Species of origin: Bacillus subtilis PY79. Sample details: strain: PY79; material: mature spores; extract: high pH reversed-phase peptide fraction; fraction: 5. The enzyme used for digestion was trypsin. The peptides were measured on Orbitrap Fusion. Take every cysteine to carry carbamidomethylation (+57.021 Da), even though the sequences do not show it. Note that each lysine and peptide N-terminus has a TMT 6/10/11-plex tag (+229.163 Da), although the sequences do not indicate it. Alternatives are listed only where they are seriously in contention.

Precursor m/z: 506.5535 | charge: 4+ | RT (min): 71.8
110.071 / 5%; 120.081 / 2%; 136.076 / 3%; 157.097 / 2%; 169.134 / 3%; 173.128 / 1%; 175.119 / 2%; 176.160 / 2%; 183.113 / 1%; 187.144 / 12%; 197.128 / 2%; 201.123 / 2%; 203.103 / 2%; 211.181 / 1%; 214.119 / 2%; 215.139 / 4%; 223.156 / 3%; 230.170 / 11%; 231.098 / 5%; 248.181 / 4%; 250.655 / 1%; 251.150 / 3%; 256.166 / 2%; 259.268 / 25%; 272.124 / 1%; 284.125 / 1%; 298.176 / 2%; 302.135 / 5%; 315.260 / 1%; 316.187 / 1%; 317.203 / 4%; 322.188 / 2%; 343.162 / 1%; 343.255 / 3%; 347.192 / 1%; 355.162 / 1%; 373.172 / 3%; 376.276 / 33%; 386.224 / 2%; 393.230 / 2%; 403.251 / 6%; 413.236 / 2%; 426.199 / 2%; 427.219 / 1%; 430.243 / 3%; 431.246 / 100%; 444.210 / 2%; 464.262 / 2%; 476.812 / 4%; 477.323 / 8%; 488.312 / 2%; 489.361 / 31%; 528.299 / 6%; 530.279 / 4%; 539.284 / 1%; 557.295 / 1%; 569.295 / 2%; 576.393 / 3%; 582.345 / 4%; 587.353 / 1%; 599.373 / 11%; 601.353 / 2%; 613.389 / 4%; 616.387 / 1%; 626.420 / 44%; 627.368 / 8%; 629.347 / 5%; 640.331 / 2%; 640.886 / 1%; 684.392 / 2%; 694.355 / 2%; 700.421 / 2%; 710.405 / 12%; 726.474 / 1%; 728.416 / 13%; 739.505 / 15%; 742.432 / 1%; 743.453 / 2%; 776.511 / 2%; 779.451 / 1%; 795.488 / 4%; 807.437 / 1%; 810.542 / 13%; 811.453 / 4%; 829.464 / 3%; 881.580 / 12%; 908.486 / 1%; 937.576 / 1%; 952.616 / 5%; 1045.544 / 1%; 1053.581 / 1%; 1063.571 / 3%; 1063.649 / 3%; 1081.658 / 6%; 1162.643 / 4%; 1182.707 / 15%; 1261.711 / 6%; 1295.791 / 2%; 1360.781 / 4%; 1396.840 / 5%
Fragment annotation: y1 376.276 | y2 489.361 | y3 626.420 | y4 739.505 | y5 810.542 | y6 881.580 | y7 952.616 | y7²⁺ 476.812 | y8 1081.658 | y9 1182.707 | y10 1295.791 | y11 1396.840 | b1 317.203 | b2 431.246 | b3 528.299 | b4 627.368 | b5 728.416 | y8-H2O 1063.649 | b2-H2O 413.236 | b5-H2O 710.405 | b8-H2O 1053.581 | a2 403.251 | a4 599.373 | a5 700.421 | internal-PV-CO 169.134 | internal-VT-CO 173.128 | internal-VT-H2O 183.113 | internal-TI-CO 187.144 | internal-PV 197.128 | internal-VT 201.123 | internal-TE-CO 203.103 | internal-AAA 214.119 | internal-TI 215.139 | internal-LH-CO 223.156 | internal-TE 231.098 | internal-LH 251.150 | internal-AAL 256.166 | internal-EAA 272.124 | internal-TEA-H2O 284.125 | internal-PVT 298.176 | internal-TEA 302.135 | internal-TIT 316.187 | internal-ALH 322.188 | internal-EAAA 343.162 | internal-TEAA 373.172 | imm(H) 110.071 | tag ion 230.170
Ranking:
- SNPVTITEAAALHIK (99%)
Mods: only the fixed ones; Formula: C85[13C]8H157N21[15N]2O26; Calculated monoisotopic mass: 2022.1879 Da; Mass error: -1.5 ppm; Cleavages seen: 14 of 14; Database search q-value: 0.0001; Organism: Bacillus subtilis; Stretches of unproven order: none
Looks chimeric with: EGNVLSLVTK, 3+, precursor 506.65. Ions: y2 477.323 | b3 530.279 | y3 576.393 | b4 629.347 | b5 742.432 | y5 776.511 | b6 829.464